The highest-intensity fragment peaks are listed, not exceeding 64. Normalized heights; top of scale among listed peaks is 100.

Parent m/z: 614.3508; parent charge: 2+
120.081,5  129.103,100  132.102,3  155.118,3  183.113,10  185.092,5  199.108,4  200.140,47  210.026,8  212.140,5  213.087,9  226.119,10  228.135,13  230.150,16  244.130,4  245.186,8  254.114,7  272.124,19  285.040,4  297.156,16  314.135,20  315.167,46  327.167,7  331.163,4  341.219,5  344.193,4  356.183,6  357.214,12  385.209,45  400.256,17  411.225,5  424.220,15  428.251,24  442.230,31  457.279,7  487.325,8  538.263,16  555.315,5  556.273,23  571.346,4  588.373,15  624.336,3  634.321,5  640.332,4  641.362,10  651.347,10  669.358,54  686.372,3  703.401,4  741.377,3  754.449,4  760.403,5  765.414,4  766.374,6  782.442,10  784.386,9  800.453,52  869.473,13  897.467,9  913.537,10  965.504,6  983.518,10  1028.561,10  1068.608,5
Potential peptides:
1. AKDLPDTKNLL: firm, 99%
Molecular formula: C54H94N14O18
Precursor error: -0.0 ppm
Backbone bonds with an ion: 9 of 10
From protein: Malic enzyme (men-1, Q9U296)
Position in protein: 394-404
Protein's organism: Caenorhabditis elegans
Measured neutral mass: 1226.687 Da
Order not fixed by the main ion series: A1-K2
Peak annotations: 669.36 -> internal PDTKNL, 800.45 -> y7, 200.14 -> b2, 315.17 -> b3, 442.23 -> internal PDTK, 428.25 -> b4, 556.27 -> internal PDTKN, 314.14 -> internal PDT, 400.26 -> a4, 297.16 -> b3-H2O, 588.37 -> y5, 869.47 -> b8, 357.21 -> internal KDL, 183.11 -> b2-NH3, 1028.56 -> y9, 913.54 -> y8, 782.44 -> y7-H2O, 983.52 -> b9, 245.19 -> y2, 487.33 -> y4, 457.28 -> internal TKNL, 965.50 -> b9-H2O, 341.22 -> y3-H2O, 411.23 -> b4-NH3, 640.33 -> b6, 703.40 -> y6, 571.35 -> y5-NH3, 344.19 -> internal TKN, 132.10 -> y1, 686.37 -> y6-NH3, 741.38 -> b7

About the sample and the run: This one is from Caenorhabditis elegans. The sample: strain: syp-4::ha(ie29); gfp::cosa-1(meIs8); genotype: HA-tagged SYP-4, GFP-tagged COSA-1; material: meiotic nuclei from germline; time: young adult (48 hours after L1); medium: peptone-enriched nematode growth medium with E. coli OP50; treatment: bait: anti-HA antibody (SYP-4::HA); extract: anti-HA immunoprecipitation, in-gel digestion. Protease used: chymotrypsin.